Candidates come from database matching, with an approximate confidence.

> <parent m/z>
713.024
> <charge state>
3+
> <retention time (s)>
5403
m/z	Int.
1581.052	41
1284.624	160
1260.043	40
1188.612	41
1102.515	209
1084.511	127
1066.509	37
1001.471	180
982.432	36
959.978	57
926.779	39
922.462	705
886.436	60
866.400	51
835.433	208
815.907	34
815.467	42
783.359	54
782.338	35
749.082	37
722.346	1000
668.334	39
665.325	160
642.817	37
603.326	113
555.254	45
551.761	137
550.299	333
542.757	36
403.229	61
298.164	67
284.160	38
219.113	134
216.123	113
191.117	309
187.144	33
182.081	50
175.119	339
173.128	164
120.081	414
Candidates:
1) AFLDRPADDTLSLGDFLDR: 99%
Formula: C94H145N25O32 | Calculated mass: 2136.0487 Da | Intensity explained: 82% | Cleavages seen: 12 of 18 | From protein: NAD/FAD-binding protein (THSYN_25300, A0A2K8UEA3) | Protein's organism: Candidatus Thiodictyon
Ion assignments: immonium F (120.081), y1 (175.119), a2 (191.117), b2 (219.113), y3 (403.229), b10-H2O++ (542.757), y4 (550.299), b10++ (551.761), b5 (603.326), b12-H2O++ (642.817), y5 (665.325), y6 (722.346), y7 (835.433), b8 (886.436), y8 (922.462), y17++ (959.978), b9 (1001.471), b10-H2O (1084.511), b10 (1102.515), b12-H2O (1284.624)

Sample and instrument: Taxonomy: Candidatus Thiodictyon syntrophicum str. Cad16. Proteins were digested with trypsin. Acquisition details: instrument Q Exactive, fragmentation HCD.